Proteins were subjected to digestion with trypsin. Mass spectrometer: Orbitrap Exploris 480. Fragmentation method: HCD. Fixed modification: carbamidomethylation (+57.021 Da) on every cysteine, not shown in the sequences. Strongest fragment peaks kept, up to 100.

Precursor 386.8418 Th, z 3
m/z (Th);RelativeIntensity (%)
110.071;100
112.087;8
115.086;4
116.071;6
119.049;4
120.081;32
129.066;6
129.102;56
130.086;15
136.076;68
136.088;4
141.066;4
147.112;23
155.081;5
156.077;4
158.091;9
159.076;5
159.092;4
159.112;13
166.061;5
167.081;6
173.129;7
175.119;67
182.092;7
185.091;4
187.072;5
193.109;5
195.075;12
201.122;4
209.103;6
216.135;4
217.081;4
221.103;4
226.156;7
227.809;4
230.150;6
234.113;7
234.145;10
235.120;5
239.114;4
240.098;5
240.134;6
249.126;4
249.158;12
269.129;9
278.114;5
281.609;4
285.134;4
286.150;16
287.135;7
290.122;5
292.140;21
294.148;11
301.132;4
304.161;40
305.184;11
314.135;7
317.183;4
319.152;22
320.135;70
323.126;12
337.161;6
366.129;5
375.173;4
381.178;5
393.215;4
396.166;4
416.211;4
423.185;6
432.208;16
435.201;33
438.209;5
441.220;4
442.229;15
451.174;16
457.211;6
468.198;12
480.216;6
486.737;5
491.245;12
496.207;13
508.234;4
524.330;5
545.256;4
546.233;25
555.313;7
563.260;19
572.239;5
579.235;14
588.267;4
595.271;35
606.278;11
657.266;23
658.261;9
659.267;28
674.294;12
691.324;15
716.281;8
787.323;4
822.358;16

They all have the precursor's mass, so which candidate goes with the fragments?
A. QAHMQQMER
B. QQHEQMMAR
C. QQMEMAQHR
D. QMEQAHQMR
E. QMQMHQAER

Answer: A (QAHMQQMER).

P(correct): 0.99
Identified fragments:
110.071 imm(H)
112.087 imm(R-NH3)
158.091 y1-NH3
175.119 y1
182.092 b2-H2O
209.103 internal-AH
286.150 y2-H2O
287.135 y2-NH3
290.122 b5-NH3^2
304.161 y2
319.152 b3-H2O
320.135 b3-NH3
337.161 b3
435.201 y3
451.174 b4-NH3
468.198 b4
480.216 y7^2
546.233 y4-NH3
563.260 y4
579.235 b5-NH3
674.294 y5-NH3
691.324 y5
822.358 y6